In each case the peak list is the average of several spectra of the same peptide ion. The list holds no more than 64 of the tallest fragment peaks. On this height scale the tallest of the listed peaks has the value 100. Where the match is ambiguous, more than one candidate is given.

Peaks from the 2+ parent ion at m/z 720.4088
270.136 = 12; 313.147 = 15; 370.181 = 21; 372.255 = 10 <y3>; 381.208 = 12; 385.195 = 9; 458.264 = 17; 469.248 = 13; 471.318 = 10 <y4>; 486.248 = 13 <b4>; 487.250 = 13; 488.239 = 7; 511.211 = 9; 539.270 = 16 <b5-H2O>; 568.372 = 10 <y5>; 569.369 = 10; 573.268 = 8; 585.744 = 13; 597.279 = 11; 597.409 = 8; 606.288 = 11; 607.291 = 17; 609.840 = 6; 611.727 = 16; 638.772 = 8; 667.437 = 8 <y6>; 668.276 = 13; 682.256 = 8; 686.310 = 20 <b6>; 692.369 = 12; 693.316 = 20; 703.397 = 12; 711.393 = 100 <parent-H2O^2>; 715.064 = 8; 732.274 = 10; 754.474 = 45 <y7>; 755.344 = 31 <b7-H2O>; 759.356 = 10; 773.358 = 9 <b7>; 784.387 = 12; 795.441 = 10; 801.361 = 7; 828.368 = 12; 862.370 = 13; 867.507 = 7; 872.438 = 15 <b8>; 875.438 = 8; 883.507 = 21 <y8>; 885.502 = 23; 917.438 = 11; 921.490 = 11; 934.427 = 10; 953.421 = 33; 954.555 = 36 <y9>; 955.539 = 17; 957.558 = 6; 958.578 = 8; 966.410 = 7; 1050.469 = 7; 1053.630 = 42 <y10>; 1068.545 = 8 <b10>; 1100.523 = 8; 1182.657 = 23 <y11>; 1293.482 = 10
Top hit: EKEVAESVPVKPK
Conf.: confident, 99%
Modifications: none
Molecular formula: C64H110N16O21
Monoisotopic mass: 1438.8031 Da
Share of listed intensity explained: 43%
Cleavages seen: 9 of 12
Stretches of unproven order: E1-K2, K11-K13

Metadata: The biological material was derived from Zea mays. MS/MS fragmentation: CID.